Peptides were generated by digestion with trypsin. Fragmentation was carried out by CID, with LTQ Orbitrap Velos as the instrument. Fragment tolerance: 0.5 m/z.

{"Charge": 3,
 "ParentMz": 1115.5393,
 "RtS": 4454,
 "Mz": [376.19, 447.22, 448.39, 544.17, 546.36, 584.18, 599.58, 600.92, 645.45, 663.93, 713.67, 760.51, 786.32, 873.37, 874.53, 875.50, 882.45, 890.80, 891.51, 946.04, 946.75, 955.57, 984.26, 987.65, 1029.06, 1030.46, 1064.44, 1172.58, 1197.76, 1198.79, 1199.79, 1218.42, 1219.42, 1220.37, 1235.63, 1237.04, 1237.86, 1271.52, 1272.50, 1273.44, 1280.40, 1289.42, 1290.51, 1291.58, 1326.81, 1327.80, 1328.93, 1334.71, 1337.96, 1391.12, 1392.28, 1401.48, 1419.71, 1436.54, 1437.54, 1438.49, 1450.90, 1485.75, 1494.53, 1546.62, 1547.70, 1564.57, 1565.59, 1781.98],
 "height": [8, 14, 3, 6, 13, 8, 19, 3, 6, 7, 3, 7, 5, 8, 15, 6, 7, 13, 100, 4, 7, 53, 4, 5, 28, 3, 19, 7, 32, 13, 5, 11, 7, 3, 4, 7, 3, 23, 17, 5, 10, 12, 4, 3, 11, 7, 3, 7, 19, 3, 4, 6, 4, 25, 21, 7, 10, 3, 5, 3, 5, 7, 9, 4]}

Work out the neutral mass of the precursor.
(m/z − 1.00728) × 3 = 3343.596 Da.

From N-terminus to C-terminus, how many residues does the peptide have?
27 residues long.

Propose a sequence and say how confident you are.
(+42.01)-GEEWQNSEDTAFQPEEVEPLLNDVVAK(+229.16) (99%)

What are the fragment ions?
376.19 (y1+) | 447.22 (y2+) | 546.36 (y3+) | 645.45 (y4+) | 760.51 (y5+) | 874.53 (y6+) | 987.65 (y7+) | 1197.76 (y9+) | 599.58 (y9++) | 1326.81 (y10+) | 663.93 (y10++) | 890.80 (y14++) | 1029.06 (y16++) | 1064.44 (y17++) | 1172.58 (y19++) | 1280.40 (y21++) | 1401.48 (y23++) | 1494.53 (y24++) | 544.17 (b4+) | 786.32 (b6+) | 873.37 (b7+) | 1218.42 (b10+) | 1289.42 (b11+) | 1436.54 (b12+) | 1564.57 (b13+) | 946.04 (y15-H2O++) | 1392.28 (y23-H2O++) | 984.26 (b8-H2O+) | 1546.62 (b13-H2O+) | 1391.12 (b24-H2O++) | 448.39 (y2+ isotope) | 875.50 (y6+ isotope) | 1198.79 (y9+ isotope) | 1219.42 (b10+ isotope) | 1290.51 (b11+ isotope) | 1327.80 (y10+ isotope) | 1437.54 (b12+ isotope)

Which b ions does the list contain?
b4, b6, b7, b10, b11, b12 and b13.